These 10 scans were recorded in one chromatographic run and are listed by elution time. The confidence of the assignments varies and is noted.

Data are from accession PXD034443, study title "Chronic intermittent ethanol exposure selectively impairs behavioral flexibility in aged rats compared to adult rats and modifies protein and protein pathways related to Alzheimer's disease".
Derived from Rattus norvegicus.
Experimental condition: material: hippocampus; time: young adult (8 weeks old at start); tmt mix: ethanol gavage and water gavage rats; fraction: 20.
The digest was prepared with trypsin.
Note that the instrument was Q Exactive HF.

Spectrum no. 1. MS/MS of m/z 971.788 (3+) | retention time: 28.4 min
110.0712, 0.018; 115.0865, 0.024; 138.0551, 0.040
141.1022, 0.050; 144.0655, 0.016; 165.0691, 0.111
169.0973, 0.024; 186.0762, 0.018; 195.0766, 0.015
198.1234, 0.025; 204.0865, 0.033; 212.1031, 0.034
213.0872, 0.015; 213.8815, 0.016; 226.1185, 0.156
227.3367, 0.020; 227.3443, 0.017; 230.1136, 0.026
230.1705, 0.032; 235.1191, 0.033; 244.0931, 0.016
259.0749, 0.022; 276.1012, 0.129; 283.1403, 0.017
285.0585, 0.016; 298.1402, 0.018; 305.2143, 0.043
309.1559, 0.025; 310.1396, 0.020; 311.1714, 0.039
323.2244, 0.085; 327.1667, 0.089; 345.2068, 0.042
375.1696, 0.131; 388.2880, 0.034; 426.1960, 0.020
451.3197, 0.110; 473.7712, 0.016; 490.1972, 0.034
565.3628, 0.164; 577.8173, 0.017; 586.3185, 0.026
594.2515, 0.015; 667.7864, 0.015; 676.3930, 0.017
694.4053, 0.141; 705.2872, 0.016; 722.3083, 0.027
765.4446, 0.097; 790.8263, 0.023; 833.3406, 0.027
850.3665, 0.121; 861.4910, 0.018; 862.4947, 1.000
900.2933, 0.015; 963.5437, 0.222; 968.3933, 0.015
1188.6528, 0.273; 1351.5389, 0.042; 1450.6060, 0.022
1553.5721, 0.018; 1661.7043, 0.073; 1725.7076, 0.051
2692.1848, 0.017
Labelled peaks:
- y1+, 451.3197
- y2+, 565.3628
- y3+, 694.4053
- y4+, 765.4446
- y5+, 862.4947
- y6+, 963.5437
- y8+, 1188.6528
- b2+, 276.1012
- b3+, 375.1696
- b4+, 490.1972
- b14+, 1725.7076
- y3-H2O+, 676.3930
- y8-NH3++, 586.3185
- b2-CH4SO+, 212.1031
- b2-NH3+, 259.0749
- b3-CH4SO+, 311.1714
- b4-CH4SO+, 426.1960
- b14-CH4SO+, 1661.7043
- internal-PA-CO, 141.1022
- internal-PA, 169.0973
- internal-QP-CO, 198.1234
- internal-QP, 226.1185
- internal-QT, 230.1136
- internal-PH, 235.1191
- internal-DQ, 244.0931
- internal-PAE, 298.1402
- internal-PQT-H2O, 309.1559
- internal-PQT, 327.1667
- internal-PHTEE, 594.2515
- internal-PHTEEQ, 722.3083
- imm. H, 110.0712
- tag ion, 305.2143
Possible peptides: {"M[Oxidation]QVDQEEPHTEEQQPQTPAENK[TMTpro]": "90%"}
Molecular formula: C114[13C]7H190N32[15N]2O47S
Monoisotopic mass: 2912.3419 Da
Source protein: Heat shock 70 kDa protein 4 (Hspa4, O88600)

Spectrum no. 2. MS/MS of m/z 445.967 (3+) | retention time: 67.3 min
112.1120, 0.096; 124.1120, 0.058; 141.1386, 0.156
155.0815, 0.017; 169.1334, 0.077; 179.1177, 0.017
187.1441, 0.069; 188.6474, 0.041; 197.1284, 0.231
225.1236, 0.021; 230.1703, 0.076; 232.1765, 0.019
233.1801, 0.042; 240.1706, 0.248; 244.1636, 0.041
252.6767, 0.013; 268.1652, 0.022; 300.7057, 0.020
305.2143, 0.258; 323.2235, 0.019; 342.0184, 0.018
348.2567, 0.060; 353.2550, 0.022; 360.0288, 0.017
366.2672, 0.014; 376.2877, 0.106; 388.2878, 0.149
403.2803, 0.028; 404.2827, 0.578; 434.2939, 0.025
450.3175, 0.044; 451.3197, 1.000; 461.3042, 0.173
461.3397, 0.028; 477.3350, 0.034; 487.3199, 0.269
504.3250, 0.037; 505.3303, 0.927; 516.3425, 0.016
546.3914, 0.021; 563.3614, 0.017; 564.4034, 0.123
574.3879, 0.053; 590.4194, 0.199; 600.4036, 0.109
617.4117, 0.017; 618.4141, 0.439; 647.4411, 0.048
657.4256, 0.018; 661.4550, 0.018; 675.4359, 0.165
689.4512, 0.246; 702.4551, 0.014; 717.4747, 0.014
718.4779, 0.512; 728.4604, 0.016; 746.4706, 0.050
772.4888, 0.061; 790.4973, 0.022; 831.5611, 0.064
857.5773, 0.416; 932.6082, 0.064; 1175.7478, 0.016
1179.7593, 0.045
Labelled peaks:
- y1+, 451.3197
- y2+, 564.4034
- y3+, 647.4411
- y4+, 718.4779
- y5+, 831.5611
- y6+, 932.6082
- b1+, 404.2827
- b2+, 505.3303
- b3+, 618.4141
- b4+, 689.4512
- b5+, 772.4888
- y1-NH3+, 434.2939
- y2-H2O+, 546.3914
- b2-H2O+, 487.3199
- b3-H2O+, 600.4036
- a1+, 376.2877
- a2+, 477.3350
- a3+, 590.4194
- a4+, 661.4550
- internal-AT[Dehydrated], 155.0815
- internal-T[Dehydrated]L-CO, 169.1334
- internal-T[Dehydrated]L-H2O, 179.1177
- internal-T[Dehydrated]L, 197.1284
- internal-LAT[Dehydrated], 268.1652
- tag ion, 305.2143
Possible peptides: {"[TMTpro]-VTLAT[Dehydrated]LK[TMTpro]": "90%"}
Molecular formula: C50[13C]14H112N10[15N]4O15
Monoisotopic mass: 1334.8783 Da

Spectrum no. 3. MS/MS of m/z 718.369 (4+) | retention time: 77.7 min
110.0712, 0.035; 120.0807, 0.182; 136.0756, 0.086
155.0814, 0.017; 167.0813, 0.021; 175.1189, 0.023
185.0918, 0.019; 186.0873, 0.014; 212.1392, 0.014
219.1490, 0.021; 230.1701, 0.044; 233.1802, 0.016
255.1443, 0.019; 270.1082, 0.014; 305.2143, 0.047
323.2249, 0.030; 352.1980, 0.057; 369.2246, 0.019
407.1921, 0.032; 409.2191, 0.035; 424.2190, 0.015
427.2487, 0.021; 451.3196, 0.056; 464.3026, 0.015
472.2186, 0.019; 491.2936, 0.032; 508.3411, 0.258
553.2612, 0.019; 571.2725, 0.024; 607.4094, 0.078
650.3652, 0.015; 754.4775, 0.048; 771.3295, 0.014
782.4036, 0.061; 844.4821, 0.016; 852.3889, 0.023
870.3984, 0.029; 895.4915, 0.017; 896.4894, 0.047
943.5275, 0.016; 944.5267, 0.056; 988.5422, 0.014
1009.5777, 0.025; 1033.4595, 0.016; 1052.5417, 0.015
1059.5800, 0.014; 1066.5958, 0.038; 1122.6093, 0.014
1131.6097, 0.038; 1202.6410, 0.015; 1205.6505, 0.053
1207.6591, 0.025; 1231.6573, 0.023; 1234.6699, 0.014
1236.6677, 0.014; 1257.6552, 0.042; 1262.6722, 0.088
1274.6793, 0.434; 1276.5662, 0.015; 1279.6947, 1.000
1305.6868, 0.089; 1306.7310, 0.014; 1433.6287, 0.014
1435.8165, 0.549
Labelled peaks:
- y1+, 451.3196
- y2+, 508.3411
- y3+, 607.4094
- y4+, 754.4775
- b5+, 472.2186
- b8+, 771.3295
- b9+, 870.3984
- b10+, 1033.4595
- b14+, 1433.6287
- b9-H2O+, 852.3889
- internal-PPPD, 407.1921
- internal-PSVGTE, 571.2725
- imm. F, 120.0807
- imm. Y, 136.0756
- tag ion, 305.2143
Possible peptides: {"YGGPPPDSVYSGQQPSVGTEIFVGK[TMTpro]": "90%"}
Molecular formula: C124[13C]7H197N29[15N]2O41
Monoisotopic mass: 2869.4459 Da

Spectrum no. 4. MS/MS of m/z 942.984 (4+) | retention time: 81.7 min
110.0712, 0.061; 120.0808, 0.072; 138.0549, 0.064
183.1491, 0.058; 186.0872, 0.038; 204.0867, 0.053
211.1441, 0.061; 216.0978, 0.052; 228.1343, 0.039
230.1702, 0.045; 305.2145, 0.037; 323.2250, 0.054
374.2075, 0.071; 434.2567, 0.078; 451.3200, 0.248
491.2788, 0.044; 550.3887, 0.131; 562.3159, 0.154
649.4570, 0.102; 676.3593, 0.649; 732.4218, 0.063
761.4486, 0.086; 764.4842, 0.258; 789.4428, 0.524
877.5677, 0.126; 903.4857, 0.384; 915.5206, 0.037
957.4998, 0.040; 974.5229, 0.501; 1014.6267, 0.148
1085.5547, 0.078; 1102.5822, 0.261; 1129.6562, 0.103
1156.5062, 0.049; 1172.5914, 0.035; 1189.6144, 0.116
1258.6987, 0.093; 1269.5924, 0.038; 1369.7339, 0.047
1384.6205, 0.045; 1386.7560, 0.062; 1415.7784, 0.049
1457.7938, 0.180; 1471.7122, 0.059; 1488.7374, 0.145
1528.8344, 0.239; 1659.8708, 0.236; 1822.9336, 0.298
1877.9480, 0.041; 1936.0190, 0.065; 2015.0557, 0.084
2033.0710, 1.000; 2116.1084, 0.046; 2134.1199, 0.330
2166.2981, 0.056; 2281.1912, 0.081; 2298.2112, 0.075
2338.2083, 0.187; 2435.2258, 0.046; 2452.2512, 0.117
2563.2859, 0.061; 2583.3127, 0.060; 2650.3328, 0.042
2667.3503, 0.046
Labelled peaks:
- y1+, 451.3200
- y2+, 550.3887
- y3+, 649.4570
- y4+, 764.4842
- y5+, 877.5677
- y6+, 1014.6267
- y7+, 1129.6562
- y8+, 1258.6987
- y9+, 1386.7560
- y10+, 1457.7938
- y11+, 1528.8344
- y12+, 1659.8708
- y13+, 1822.9336
- y14+, 1936.0190
- y15+, 2033.0710
- y16+, 2134.1199
- y17+, 2281.1912
- y18+, 2338.2083
- y19+, 2452.2512
- y21+, 2667.3503
- b1+, 434.2567
- b2+, 491.2788
- b3+, 562.3159
- b4+, 676.3593
- b5+, 789.4428
- b6+, 903.4857
- b7+, 974.5229
- b8+, 1102.5822
- b9+, 1189.6144
- b12+, 1488.7374
- y9-NH3+, 1369.7339
- y15-H2O+, 2015.0557
- y16-H2O+, 2116.1084
- y19-NH3+, 2435.2258
- y20-NH3+, 2563.2859
- y21-NH3+, 2650.3328
- b7-NH3+, 957.4998
- b8-NH3+, 1085.5547
- b9-NH3+, 1172.5914
- b12-NH3+, 1471.7122
- a5+, 761.4486
- internal-PL-CO, 183.1491
- internal-AN, 186.0872
- internal-PL, 211.1441
- internal-QS, 216.0978
- internal-NI, 228.1343
- internal-PLY, 374.2075
- imm. H, 110.0712
- imm. F, 120.0808
- tag ion, 305.2145
Possible peptides: {"[TMTpro]-EGANINAQSQNGFTPLYMAAQEN[Deamidated]HIDVVK[TMTpro]": "99%"}
Molecular formula: C152[13C]14H260N40[15N]4O53S
Monoisotopic mass: 3767.9074 Da

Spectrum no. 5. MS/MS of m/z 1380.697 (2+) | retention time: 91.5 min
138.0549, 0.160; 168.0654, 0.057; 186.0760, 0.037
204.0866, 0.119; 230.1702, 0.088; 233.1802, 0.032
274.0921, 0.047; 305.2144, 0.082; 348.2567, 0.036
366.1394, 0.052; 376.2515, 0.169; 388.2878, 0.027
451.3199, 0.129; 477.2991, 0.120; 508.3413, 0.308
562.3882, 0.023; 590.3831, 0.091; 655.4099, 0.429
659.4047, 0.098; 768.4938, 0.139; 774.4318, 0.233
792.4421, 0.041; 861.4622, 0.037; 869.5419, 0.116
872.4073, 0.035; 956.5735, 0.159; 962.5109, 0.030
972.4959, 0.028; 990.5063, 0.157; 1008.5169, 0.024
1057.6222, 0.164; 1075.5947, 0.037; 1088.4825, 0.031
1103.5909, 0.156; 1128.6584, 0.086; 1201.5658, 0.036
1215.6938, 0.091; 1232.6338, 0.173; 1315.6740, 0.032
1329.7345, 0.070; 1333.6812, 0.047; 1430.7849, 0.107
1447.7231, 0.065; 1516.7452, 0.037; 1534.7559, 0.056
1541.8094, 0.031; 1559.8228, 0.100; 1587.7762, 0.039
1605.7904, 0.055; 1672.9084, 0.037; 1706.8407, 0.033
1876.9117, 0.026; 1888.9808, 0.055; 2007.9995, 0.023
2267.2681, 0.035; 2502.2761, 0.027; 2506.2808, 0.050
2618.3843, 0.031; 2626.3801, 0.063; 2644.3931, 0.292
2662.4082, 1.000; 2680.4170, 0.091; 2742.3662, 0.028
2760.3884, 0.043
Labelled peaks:
- y1+, 451.3199
- y2+, 508.3413
- y3+, 655.4099
- y4+, 768.4938
- y5+, 869.5419
- y6+, 956.5735
- y7+, 1057.6222
- y8+, 1128.6584
- y9+, 1215.6938
- y10+, 1329.7345
- y11+, 1430.7849
- y12+, 1559.8228
- y13+, 1672.9084
- y15+, 1888.9808
- b1+, 376.2515
- b2+, 477.2991
- b3+, 590.3831
- b5+, 872.4073
- b7+, 1088.4825
- b8+, 1201.5658
- y12-H2O+, 1541.8094
- b4-H3PO4+, 659.4047
- b5-H3PO4+, 774.4318
- b6-H3PO4+, 861.4622
- b7-H3PO4+, 990.5063
- b8-H3PO4+, 1103.5909
- b9-H3PO4+, 1232.6338
- b10-H3PO4+, 1333.6812
- b11-H3PO4+, 1447.7231
- b12-H3PO4+, 1534.7559
- b13-H3PO4+, 1605.7904
- b14-H3PO4+, 1706.8407
- b17-H3PO4+, 2007.9995
- a1+, 348.2567
- a3+, 562.3882
- parent+, 2760.3884
- tag ion, 305.2144
Possible peptides: {"[TMTpro]-ATLS[Phospho]DSEIETNSATSTIFGK[TMTpro]": "95%", "[TMTpro]-ATLSDS[Phospho]EIETNSATSTIFGK[TMTpro]": "5%"}
These differ only in where the modification sits.
Molecular formula: C103[13C]14H193N24[15N]4O45P
Monoisotopic mass: 2759.3763 Da
Source protein: MAP kinase-activating death domain protein (Madd, O08873)

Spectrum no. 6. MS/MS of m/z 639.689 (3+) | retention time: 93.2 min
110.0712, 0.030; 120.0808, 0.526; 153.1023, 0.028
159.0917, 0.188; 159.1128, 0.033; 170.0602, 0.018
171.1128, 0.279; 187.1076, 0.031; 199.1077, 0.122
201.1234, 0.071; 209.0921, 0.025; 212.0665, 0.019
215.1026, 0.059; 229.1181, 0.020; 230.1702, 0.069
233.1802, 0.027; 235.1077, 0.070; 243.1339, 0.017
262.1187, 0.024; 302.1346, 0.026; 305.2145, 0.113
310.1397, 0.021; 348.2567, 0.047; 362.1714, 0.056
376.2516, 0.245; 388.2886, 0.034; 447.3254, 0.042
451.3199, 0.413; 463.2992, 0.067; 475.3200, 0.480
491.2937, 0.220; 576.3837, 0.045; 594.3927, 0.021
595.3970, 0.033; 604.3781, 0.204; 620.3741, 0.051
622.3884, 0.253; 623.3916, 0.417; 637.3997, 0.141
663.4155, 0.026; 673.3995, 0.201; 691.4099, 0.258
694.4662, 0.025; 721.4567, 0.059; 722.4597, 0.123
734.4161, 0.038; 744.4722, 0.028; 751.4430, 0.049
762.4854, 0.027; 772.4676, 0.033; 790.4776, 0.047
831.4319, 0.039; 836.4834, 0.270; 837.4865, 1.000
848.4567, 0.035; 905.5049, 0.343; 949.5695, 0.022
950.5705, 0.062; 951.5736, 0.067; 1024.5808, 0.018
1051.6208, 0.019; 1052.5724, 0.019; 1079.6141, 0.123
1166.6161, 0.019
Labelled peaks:
- y1+, 451.3199
- y2+, 637.3997
- y3+, 751.4430
- b1+, 491.2937
- b2+, 604.3781
- b3+, 691.4099
- b4+, 790.4776
- b5+, 905.5049
- b6+, 1052.5724
- b7+, 1166.6161
- y2-NH3+, 620.3741
- y3-NH3+, 734.4161
- y4-NH3+, 848.4567
- b3-H2O+, 673.3995
- b4-H2O+, 772.4676
- a1+, 463.2992
- a2+, 576.3837
- a3+, 663.4155
- a4+, 762.4854
- a6+, 1024.5808
- internal-SVD, 302.1346
- internal-VDF, 362.1714
- imm. F, 120.0808
- imm. W, 159.0917
- tag ion, 305.2145
Possible peptides: {"[TMTpro]-WLSVDFNNWK[TMTpro]": "99%"}
Molecular formula: C79[13C]14H135N17[15N]4O22
Monoisotopic mass: 1916.0442 Da

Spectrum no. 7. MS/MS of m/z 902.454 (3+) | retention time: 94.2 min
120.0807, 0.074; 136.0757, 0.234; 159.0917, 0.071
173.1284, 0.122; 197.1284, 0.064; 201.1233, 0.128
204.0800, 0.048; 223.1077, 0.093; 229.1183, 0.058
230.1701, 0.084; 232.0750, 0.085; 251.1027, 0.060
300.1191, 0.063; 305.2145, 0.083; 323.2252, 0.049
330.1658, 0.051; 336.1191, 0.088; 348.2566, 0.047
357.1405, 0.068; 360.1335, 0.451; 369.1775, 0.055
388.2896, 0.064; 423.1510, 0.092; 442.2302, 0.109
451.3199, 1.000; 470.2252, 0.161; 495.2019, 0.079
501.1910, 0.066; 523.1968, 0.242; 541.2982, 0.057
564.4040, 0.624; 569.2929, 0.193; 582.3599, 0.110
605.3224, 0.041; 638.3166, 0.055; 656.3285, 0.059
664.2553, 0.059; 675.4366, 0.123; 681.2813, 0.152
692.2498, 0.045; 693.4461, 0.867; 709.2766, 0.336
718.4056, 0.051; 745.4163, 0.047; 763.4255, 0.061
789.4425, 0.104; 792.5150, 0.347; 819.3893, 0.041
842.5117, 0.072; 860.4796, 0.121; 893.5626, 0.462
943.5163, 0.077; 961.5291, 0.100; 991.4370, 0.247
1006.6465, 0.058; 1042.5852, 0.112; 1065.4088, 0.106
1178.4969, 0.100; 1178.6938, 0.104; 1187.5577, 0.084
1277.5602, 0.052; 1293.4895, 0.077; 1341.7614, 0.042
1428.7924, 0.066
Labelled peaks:
- y1+, 451.3199
- y2+, 564.4040
- y3+, 693.4461
- y4+, 792.5150
- y5+, 893.5626
- y6+, 1006.6465
- y8+, 1178.6938
- y9+, 1341.7614
- y10+, 1428.7924
- b2+, 232.0750
- b3+, 360.1335
- b4+, 523.1968
- b5+, 709.2766
- b9+, 1065.4088
- b10+, 1178.4969
- b11+, 1277.5602
- y3-H2O+, 675.4366
- b5-NH3+, 692.2498
- a2+, 204.0800
- a4+, 495.2019
- a5+, 681.2813
- internal-TV-CO, 173.1284
- internal-TV, 201.1233
- internal-SY-CO, 223.1077
- internal-DI, 229.1183
- internal-SY, 251.1027
- internal-PSD, 300.1191
- internal-DIT, 330.1658
- internal-YGD, 336.1191
- internal-PSDG, 357.1405
- internal-SYGD, 423.1510
- internal-PSDGL, 470.2252
- internal-PSDGLV, 569.2929
- imm. Y, 136.0757
- imm. W, 159.0917
- tag ion, 305.2145
Possible peptides: {"C[Carbamidomethyl]AQYWPSDGLVSYGDITVELK[TMTpro]": "99%"}
Molecular formula: C116[13C]7H186N26[15N]2O38S
Monoisotopic mass: 2704.3379 Da
Source protein: Receptor-type tyrosine-protein phosphatase alpha (Ptpra, Q03348)

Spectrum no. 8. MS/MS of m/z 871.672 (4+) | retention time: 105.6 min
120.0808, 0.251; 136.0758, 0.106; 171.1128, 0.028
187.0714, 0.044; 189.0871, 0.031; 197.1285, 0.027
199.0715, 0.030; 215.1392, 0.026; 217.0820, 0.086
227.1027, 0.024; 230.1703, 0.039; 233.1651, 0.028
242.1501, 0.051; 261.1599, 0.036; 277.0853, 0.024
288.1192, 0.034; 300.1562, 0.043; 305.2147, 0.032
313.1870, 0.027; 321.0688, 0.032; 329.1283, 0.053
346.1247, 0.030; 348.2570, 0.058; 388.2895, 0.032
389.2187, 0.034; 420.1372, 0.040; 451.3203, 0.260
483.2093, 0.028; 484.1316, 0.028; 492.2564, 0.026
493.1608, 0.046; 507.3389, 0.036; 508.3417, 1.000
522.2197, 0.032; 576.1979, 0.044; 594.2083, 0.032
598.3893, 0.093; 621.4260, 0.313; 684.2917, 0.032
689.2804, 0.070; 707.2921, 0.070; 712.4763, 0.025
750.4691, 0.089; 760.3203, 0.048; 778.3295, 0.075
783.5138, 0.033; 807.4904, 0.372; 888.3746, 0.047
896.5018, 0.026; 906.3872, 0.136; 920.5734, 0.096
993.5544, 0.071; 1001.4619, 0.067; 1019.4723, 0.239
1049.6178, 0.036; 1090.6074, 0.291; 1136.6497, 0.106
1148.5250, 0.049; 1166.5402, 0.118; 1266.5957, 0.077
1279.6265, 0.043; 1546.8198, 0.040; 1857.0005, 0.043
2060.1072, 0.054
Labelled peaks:
- y1+, 451.3203
- y2+, 508.3417
- y3+, 621.4260
- y4+, 750.4691
- y5+, 807.4904
- y6+, 920.5734
- y7+, 1049.6178
- y8+, 1136.6497
- b2+, 217.0820
- b3+, 346.1247
- b4+, 493.1608
- b5+, 594.2083
- b6+, 707.2921
- b7+, 778.3295
- b8+, 906.3872
- b9+, 1019.4723
- b10+, 1166.5402
- b11+, 1279.6265
- b2-H2O+, 199.0715
- b5-H2O+, 576.1979
- b6-H2O+, 689.2804
- b7-H2O+, 760.3203
- b8-H2O+, 888.3746
- b9-H2O+, 1001.4619
- b10-H2O+, 1148.5250
- a2+, 189.0871
- internal-LG, 171.1128
- internal-GE, 187.0714
- internal-TL-H2O, 197.1285
- internal-TL, 215.1392
- internal-LF-CO, 233.1651
- internal-QL, 242.1501
- internal-LF, 261.1599
- internal-EM[Oxidation], 277.0853
- internal-SEA, 288.1192
- internal-ELG, 300.1562
- internal-LAQ, 313.1870
- internal-C[Carbamidomethyl]C[Carbamidomethyl], 321.0688
- internal-QLF, 389.2187
- internal-C[Carbamidomethyl]C[Carbamidomethyl]V, 420.1372
- internal-YC[Carbamidomethyl]C[Carbamidomethyl], 484.1316
- imm. F, 120.0808
- imm. Y, 136.0758
- tag ion, 305.2147
Possible peptides: {"SEEM[Oxidation]TLAQLFLQSEAAYC[Carbamidomethyl]C[Carbamidomethyl]VSELGELGK[TMTpro]": "99%"}
Molecular formula: C143[13C]7H240N34[15N]2O52S3
Monoisotopic mass: 3482.6580 Da
Source protein: V-type proton ATPase subunit a (Atp6v0a1, A0ABK0LQM6)

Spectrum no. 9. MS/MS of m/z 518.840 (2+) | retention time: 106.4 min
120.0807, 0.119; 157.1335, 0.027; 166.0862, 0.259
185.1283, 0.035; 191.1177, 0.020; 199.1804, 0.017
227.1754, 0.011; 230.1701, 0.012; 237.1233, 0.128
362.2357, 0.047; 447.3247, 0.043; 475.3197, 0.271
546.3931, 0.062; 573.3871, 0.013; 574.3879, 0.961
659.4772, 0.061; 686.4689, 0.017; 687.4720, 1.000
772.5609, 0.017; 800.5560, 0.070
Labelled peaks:
- y1+, 166.0862
- y2+, 237.1233
- b1+, 362.2357
- b2+, 475.3197
- b3+, 574.3879
- b4+, 687.4720
- b5+, 800.5560
- a2+, 447.3247
- a3+, 546.3931
- a4+, 659.4772
- a5+, 772.5609
- internal-IA-CO, 157.1335
- internal-IA, 185.1283
- internal-LI-CO, 199.1804
- internal-LI, 227.1754
- imm. F, 120.0807
Possible peptides: {"[TMTpro]-GLVLIAF": "99%"}
Molecular formula: C45[13C]7H86N8[15N]2O11
Monoisotopic mass: 1035.6653 Da

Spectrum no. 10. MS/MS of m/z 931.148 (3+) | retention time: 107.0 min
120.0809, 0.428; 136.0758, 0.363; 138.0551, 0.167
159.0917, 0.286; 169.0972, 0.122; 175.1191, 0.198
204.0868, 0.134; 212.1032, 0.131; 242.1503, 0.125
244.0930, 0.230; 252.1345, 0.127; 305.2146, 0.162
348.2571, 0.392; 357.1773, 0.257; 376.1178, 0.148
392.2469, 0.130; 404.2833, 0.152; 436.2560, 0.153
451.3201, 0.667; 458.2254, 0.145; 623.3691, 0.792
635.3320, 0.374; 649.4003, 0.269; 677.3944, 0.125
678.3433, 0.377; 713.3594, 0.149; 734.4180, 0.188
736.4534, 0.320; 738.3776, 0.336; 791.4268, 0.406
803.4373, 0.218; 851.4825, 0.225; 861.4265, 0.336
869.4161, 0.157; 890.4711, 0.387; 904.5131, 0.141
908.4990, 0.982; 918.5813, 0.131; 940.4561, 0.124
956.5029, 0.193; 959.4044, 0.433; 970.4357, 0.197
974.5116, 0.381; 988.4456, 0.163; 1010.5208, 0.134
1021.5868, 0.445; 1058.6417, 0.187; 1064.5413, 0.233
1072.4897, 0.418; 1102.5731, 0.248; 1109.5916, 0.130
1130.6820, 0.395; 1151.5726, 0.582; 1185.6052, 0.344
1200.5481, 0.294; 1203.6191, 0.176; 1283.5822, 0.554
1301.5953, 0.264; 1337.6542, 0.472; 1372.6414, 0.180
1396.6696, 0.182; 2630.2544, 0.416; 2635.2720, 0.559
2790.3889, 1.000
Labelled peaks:
- y1+, 451.3201
- y3+, 623.3691
- y4+, 736.4534
- y5+, 851.4825
- y6+, 908.4990
- y7+, 1021.5868
- b1+, 392.2469
- b6+, 959.4044
- b7+, 1072.4897
- b8+, 1200.5481
- b9+, 1301.5953
- b4-H3PO4+, 635.3320
- b6-H3PO4+, 861.4265
- b7-H3PO4+, 974.5116
- b8-H3PO4+, 1102.5731
- b9-H3PO4+, 1203.6191
- b9-H2O+, 1283.5822
- b10-H2O+, 1396.6696
- internal-LQD, 357.1773
- internal-TLQD, 458.2254
- tag ion, 305.2146
Possible peptides: {"[TMTpro]-SSSS[Phospho]PELQTLQDILGDLGDK[TMTpro]": "65%", "[TMTpro]-SSS[Phospho]SPELQTLQDILGDLGDK[TMTpro]": "25%", "[TMTpro]-SS[Phospho]SSPELQTLQDILGDLGDK[TMTpro]": "10%"}
These differ only in where the modification sits.
Source protein: Tuberin (Tsc2, P49816)